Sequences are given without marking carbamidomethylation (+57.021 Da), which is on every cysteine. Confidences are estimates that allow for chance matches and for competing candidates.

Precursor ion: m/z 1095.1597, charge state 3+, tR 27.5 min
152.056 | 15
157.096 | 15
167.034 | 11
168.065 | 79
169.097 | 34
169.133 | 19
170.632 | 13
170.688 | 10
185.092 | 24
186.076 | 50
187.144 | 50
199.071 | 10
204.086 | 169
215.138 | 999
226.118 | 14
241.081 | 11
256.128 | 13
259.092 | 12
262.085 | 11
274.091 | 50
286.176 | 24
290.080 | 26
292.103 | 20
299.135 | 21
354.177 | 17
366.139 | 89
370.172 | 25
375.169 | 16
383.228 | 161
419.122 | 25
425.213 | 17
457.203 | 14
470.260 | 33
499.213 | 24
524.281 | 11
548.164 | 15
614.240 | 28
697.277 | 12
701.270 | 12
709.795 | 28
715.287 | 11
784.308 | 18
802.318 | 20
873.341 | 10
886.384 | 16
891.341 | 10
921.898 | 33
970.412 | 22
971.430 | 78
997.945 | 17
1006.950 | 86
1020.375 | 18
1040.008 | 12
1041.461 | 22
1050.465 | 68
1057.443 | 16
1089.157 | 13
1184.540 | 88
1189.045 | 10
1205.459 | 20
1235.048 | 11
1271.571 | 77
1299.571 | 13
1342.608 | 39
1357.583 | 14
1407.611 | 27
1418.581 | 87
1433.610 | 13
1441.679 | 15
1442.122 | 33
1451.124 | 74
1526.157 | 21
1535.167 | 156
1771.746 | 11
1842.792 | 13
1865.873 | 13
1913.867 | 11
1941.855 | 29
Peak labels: y3 +APV 286.18, y4 +P 383.23, y5 +S 470.26, y12 1184.54, y13 +S 1271.57, y14 +A 1342.61, y15 +V 1441.68, y19 1865.87, y21++ +GR 1040.01, b2 +TL 215.14, b3 +C 375.17, b7 891.34, b8 +E 1020.38, b10 +GQ 1205.46, b12 +GR 1418.58, b12++ 709.80, b15 +PQQ 1771.75, b15++ 886.38, b16 +A 1842.79, b16++ 921.90, b17 +V 1941.86, b17++ 971.43, b18++ +A 1006.95, b19++ +S 1050.47, b23++ 1235.05, b24++ +E 1299.57, b26++ +DT 1407.61, b27++ +S 1451.12, b29++ +PA 1535.17, b18-H2O++ 997.95, b19-H2O++ 1041.46, b27-H2O++ 1442.12, b29-H2O++ 1526.16, a2 187.14, a17 1913.87, prec-H2O+++ 1089.16, SP-CO internal 157.10, PA internal 169.10, SP internal 185.09, PQ internal 226.12, EE-H2O internal 241.08, ASP internal 256.13, EE internal 259.09, CE-CO internal 262.09, CE internal 290.08, PSN internal 299.14, PQQ internal 354.18, PSNA internal 370.17, CEE internal 419.12, PQQA internal 425.21, PSNAE internal 499.21, PQQAV internal 524.28, CEEE internal 548.16, PSNAED internal 614.24
Putative peptide: TLCEEEEEGQGRPQQAVASPSNAEDTSPAPV, 99%
Mods: only the fixed ones
Elemental formula: C133H211N39O56S
Mass error: -0.3 ppm
Cleavages seen: 17 of 30
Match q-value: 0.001
Precursor neutral mass: 3282.457 Da
Specificity: one end was not made by the enzyme

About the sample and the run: Digestion: trypsin. Fragmentation | HCD.